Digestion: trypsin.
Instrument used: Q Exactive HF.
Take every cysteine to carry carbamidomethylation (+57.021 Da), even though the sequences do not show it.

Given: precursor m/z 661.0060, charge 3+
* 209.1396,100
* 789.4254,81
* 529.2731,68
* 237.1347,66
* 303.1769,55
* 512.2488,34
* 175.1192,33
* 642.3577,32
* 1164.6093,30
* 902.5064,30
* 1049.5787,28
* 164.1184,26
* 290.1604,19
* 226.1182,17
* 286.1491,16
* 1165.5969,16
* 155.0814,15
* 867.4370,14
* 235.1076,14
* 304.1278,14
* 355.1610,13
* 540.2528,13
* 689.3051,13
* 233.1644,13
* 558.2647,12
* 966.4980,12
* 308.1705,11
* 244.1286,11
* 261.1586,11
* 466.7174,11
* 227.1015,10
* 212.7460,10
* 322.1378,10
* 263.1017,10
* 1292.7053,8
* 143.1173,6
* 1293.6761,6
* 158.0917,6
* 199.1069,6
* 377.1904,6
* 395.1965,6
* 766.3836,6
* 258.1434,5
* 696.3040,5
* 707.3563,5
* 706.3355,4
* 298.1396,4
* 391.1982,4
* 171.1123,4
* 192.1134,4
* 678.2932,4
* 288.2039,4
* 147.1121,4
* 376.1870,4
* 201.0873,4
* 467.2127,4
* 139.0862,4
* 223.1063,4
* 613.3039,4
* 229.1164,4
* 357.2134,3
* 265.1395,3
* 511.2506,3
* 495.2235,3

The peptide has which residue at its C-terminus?
Arginine, R.

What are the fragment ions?
mz,ion
175.1192,y1 +R
303.1769,y2 +Q
529.2731,y4 +PE
265.1395,y4^2
642.3577,y5 +L
789.4254,y6 +F
902.5064,y7 +L
1049.5787,y8 +F
1164.6093,y9 +D
1292.7053,y10 +K
237.1347,b2 +HV
308.1705,b3 +A
558.2647,b5 +SY
689.3051,b6 +M
466.7174,b8^2 +KD
540.2528,b9^2 +F
158.0917,y1-NH3
286.1491,y2-NH3
512.2488,y4-NH3
290.1604,b3-H2O
377.1904,b4-H2O
766.3836,b13-H2O^2
209.1396,a2
143.1173,int. VA-CO
171.1123,int. VA
199.1069,int. PE-CO
227.1015,int. PE
233.1644,int. FL-CO
235.1076,int. DF-CO
244.1286,int. KD
258.1434,int. VAS
261.1586,int. FL
263.1017,int. DF
304.1278,int. ASY-H2O
322.1378,int. ASY
355.1610,int. PEQ
376.1870,int. DFL
391.1982,int. KDF

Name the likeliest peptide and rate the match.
{"HVASYMKDFLFLPEQR": 0.99}

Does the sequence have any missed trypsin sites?
1 found, after K7.

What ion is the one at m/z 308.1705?
You are looking at b3 at m/z 308.1705, which corresponds to the first 3 residues (HVA), charge 1+.

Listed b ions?
b2, b3, b5, b6, b8 and b9.